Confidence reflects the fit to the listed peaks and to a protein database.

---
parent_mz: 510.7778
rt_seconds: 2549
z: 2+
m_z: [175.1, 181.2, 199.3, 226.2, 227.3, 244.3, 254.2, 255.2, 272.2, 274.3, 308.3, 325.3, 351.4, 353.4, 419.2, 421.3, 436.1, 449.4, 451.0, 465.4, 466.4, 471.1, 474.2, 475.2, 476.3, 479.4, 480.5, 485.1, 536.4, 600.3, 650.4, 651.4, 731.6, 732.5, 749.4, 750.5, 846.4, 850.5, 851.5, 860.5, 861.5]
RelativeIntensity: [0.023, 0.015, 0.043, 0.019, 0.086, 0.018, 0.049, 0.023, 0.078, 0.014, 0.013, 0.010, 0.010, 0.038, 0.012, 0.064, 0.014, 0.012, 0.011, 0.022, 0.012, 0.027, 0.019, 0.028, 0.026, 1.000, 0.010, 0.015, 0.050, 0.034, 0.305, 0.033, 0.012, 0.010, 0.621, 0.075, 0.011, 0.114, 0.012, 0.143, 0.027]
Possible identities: {"(+57.02)-LTVNDFVR": "85%", "something unlisted": "15%"}
Mods: carbamidomethylation on the N-terminus; Formula: C45H73N13O14; Error: +1.0 ppm; Share of listed intensity explained: 47%; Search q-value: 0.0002; Neutral mass: 1019.541 Da; Order not shown by the fragments: F6-V7
Assigned peaks:
mz,ion
749.4,y6
650.4,y5
850.5,y7
272.2,b2
750.5,y6 iso1
421.3,y3
536.4,y4
254.2,b2-H2O
353.4,b3-H2O
600.3,b5
651.4,y5 iso1
175.1,y1
851.5,y7 iso1

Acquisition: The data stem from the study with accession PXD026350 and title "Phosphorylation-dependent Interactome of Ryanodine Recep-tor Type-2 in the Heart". The sample comes from Mus musculus. Conditions of this sample: material: heart ventricle lysate; treatment: no antibody (beads only). Peptides were generated by digestion with trypsin. Which instrument and fragmentation? LTQ Orbitrap Discovery and CID. MS2 resolution: low (0.5 m/z tolerance).